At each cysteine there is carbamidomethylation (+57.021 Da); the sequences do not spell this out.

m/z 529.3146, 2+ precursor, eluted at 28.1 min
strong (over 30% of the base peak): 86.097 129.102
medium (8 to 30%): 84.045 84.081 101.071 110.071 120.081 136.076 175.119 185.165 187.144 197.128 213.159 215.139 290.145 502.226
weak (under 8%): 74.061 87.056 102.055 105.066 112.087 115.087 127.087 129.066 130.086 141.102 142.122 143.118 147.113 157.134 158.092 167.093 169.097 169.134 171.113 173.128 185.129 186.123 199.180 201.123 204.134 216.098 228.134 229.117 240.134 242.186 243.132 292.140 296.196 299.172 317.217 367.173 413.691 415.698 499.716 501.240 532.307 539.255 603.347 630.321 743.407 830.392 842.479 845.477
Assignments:
mz,ion
147.113,y(1) +K
204.134,y(2) +G
317.217,y(3) +L
532.307,y(5) +SQ
603.347,y(6) +A
845.477,y(8) +EI
213.159,b(2) +IV
129.102,y(1)-18
130.086,y(1)-17
186.123,y(2)-18
185.165,a(2)
299.172,int QLG
84.045,imm. E-18
84.081,imm. K-17
86.097,imm. L/I
101.071,imm. Q
102.055,imm. E
Peptide: IVEIASQLGK, confident, 99%
Mods: none
Elemental formula: C47H84N12O15
Calculated mass: 1056.6179 Da
Error: -3.1 ppm
Share of listed intensity explained: 48%
Backbone bonds with an ion: 6 of 9
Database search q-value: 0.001
Order not fixed by the main ion series: I1-V2, E3-I4, S6-Q7

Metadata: The enzyme used for digestion was trypsin. MS2 fragmentation method: HCD.